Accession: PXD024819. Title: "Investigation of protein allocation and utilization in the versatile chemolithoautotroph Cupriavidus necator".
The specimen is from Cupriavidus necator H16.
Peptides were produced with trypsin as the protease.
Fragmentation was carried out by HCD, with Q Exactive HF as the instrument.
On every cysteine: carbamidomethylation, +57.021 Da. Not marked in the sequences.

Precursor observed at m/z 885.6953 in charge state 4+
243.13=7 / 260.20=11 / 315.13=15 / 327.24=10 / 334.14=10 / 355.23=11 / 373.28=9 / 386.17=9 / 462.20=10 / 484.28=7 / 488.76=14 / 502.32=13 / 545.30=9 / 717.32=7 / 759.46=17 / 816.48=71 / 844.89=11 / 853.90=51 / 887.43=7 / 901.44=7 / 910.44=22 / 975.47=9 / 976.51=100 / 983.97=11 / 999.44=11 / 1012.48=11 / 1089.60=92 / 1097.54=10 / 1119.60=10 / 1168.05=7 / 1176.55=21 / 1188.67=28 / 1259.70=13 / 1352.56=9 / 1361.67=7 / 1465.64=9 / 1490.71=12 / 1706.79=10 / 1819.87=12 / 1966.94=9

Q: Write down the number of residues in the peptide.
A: Number of residues: 32.

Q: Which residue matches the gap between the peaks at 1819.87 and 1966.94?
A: A difference of 147.07 is observed; it matches phenylalanine (F), residue mass 147.07.

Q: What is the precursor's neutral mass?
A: 3538.752 Da, from (m/z − 1.00728) × 4.

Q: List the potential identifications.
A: AGIIETNFREETETDLFGEQAVLCGGTVELIK (prob. 99%)

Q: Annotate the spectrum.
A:
- 976.51: y9
- 1089.60: y10
- 816.48: y8
- 853.90: b15 2+
- 1188.67: y11
- 910.44: b16 2+
- 1176.55: b21 2+
- 759.46: y7
- 315.13: int(GEQ)
- 488.76: y9 2+
- 1259.70: y12
- 502.32: y4
- 1819.87: b16
- 1490.71: b13
- 260.20: y2
- 1012.48: b18 2+
- 355.23: b4
- 983.97: b17 2+
- 844.89: b15-H2O 2+
- 1706.79: b15
- 327.24: a4
- 334.14: int(FGE)
- 462.20: int(FGEQ)
- 545.30: y10 2+
- 1966.94: b17
- 386.17: int(GEQA)
- 975.47: b17-NH3 2+
- 373.28: y3
- 1168.05: b21-NH3 2+
- 243.13: int(IE)
- 901.44: b16-H2O 2+
- 484.28: b5
- 1361.67: b12